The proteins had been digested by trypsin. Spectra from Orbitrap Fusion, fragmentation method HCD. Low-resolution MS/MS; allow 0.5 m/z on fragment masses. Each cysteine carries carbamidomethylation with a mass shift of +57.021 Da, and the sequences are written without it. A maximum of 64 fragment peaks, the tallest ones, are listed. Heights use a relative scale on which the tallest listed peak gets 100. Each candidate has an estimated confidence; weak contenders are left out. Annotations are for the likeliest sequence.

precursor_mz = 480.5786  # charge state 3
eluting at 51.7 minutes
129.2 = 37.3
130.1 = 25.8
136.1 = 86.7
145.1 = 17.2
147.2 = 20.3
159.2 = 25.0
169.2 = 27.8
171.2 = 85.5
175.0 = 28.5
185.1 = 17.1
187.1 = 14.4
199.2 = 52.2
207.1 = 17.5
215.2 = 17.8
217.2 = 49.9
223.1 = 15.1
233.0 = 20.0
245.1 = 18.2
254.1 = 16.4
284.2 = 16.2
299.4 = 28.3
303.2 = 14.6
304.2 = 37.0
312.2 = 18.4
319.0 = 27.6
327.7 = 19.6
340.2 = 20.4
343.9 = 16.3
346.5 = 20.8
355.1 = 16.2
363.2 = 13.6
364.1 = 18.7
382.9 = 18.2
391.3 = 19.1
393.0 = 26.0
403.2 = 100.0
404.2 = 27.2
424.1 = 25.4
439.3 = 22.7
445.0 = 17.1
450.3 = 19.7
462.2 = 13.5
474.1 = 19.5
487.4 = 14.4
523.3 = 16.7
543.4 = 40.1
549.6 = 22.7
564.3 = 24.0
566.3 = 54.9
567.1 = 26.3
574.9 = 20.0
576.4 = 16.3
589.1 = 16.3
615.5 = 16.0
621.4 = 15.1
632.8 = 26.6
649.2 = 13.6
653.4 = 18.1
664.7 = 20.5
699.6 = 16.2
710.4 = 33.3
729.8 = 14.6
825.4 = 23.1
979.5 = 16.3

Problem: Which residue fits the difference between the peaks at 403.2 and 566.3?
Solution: The interval measures 163.1 and matches tyrosine (Y), residue mass 163.1.

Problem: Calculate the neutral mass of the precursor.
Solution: It is 1438.714 Da, since (m/z − 1.00728) × 3 gives that value.

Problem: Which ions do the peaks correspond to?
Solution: 175.0 [y1]; 304.2 [y2]; 403.2 [y3]; 566.3 [y4]; 653.4 [y5]; 710.4 [y6]; 825.4 [y7]; 621.4 [y11(2+)]; 199.2 [b2]; 312.2 [b3]; 171.2 [a2]; 284.2 [a3]; 136.1 [immonium Y]; 404.2 [y3+i]

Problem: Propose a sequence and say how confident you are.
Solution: VVIMTADGSYVER
Match probability: 0.99